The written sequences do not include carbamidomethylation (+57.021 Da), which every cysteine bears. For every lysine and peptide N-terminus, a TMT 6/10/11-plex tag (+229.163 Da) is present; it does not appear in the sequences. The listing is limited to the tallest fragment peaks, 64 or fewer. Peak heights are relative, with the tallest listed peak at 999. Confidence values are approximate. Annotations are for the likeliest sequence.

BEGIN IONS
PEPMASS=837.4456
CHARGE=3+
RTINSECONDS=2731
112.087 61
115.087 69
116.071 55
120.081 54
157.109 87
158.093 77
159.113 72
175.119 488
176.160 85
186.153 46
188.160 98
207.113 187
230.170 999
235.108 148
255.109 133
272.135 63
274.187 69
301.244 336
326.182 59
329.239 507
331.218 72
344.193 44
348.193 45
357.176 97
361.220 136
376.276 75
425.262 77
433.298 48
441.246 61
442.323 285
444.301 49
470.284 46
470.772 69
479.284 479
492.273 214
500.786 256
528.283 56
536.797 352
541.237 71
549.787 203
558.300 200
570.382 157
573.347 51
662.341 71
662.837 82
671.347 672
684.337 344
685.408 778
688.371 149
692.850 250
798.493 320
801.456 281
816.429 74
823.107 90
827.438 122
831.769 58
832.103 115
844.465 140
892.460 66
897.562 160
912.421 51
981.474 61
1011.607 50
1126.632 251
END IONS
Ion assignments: [(175.12, "y1"), (274.19, "y2"), (361.22, "y3"), (844.47, "y8"), (500.79, "y9²⁺"), (558.30, "y10²⁺"), (692.85, "y13²⁺"), (329.24, "b1"), (442.32, "b2"), (570.38, "b3"), (685.41, "b4"), (798.49, "b5"), (897.56, "b6"), (1011.61, "b7"), (1126.63, "b8"), (157.11, "y1-H2O"), (158.09, "y1-NH3"), (344.19, "y3-NH3"), (827.44, "y8-NH3"), (492.27, "y9-NH3²⁺"), (549.79, "y10-NH3²⁺"), (684.34, "y13-NH3²⁺"), (301.24, "a1"), (831.77, "parent-NH3³⁺"), (272.14, "int DR"), (357.18, "int LQD"), (112.09, "imm R-NH3"), (230.17, "intact tag"), (832.10, "parent-NH3³⁺ 13C")]
Possible identities:
#1 VLQDLVNDGPDDRPAGTR[Deamidated]SVR (60%)

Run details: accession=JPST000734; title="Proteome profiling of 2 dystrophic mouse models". Biological source: Mus musculus. Recorded for this sample: strain: C57BL/6 background; material: tibialis anterior muscle; health: mixed: healthy and Duchenne muscular dystrophy models; time: 16 weeks of age; multiplexed genotypes: wild type, mdx, mdx52 (3 mice each); fraction: IEF fraction 25. The proteins had been digested by trypsin. The instrument was Q Exactive, and the fragmentation method was HCD.